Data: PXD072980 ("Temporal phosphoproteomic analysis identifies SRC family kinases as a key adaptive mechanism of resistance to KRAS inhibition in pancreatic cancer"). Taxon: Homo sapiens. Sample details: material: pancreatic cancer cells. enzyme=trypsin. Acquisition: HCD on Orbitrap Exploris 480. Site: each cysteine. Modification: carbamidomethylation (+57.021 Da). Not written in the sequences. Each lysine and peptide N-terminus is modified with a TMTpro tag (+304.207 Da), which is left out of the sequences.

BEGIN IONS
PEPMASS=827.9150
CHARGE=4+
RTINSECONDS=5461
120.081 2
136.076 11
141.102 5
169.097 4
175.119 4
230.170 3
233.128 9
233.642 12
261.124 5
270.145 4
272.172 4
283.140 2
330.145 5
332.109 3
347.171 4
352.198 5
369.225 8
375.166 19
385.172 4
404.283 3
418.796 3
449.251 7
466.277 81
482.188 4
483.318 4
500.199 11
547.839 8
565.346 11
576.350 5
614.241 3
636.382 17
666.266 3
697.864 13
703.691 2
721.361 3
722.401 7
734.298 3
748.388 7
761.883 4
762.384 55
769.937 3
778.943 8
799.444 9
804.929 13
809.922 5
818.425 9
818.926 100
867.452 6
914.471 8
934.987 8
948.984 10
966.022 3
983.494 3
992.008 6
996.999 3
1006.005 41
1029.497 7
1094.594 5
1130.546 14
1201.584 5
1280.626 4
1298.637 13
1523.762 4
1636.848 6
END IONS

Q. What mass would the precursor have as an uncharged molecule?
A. Evaluating 4 × (m/z − 1.00728) gives 3307.631 Da.

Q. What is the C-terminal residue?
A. R = arginine.

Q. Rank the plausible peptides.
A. VKEEGY[+79.9663]ELPYNPATDDYAVPPPR
Est. probability: 99%
Runners-up: none found

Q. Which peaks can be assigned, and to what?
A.
| m/z | ion |
|---|---|
| 136.076 | immonium Y |
| 141.102 | int. PA-CO |
| 169.097 | int. PA |
| 175.119 | y1 |
| 233.128 | int. PY-CO |
| 233.642 | y4^2 |
| 261.124 | int. PY |
| 270.145 | int. PAT |
| 272.172 | y2 |
| 283.140 | int. NPA |
| 332.109 | int. TDD |
| 352.198 | y3-NH3 |
| 369.225 | y3 |
| 375.166 | int. PYN |
| 385.172 | int. PATD |
| 404.283 | b1 |
| 418.796 | b2^2 |
| 449.251 | y4-NH3 |
| 466.277 | y4 |
| 483.318 | b3^2 |
| 500.199 | int. PATDD |
| 547.839 | b4^2 |
| 565.346 | y5 |
| 576.350 | b5^2 |
| 636.382 | y6 |
| 697.864 | b6^2 |
| 762.384 | b7^2 |
| 799.444 | y7 |
| 809.922 | b8-H2O^2 |
| 818.926 | b8^2 |
| 867.452 | b9^2 |
| 914.471 | y8 |
| 948.984 | b10^2 |
| 996.999 | b11-H2O^2 |
| 1006.005 | b11^2 |
| 1029.497 | y9 |
| 1130.546 | y10 |
| 1201.584 | y11 |
| 1280.626 | y12-H2O |
| 1298.637 | y12 |
| 1523.762 | b7 |
| 1636.848 | b8 |

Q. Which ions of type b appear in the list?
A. b1, b2, b3, b4, b5, b6, b7, b8, b9, b10 and b11.

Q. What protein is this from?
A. Docking protein 1 (DOK1, Q99704), residues 393 to 415.

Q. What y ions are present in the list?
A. y1, y2, y3, y4, y5, y6, y7, y8, y9, y10, y11 and y12.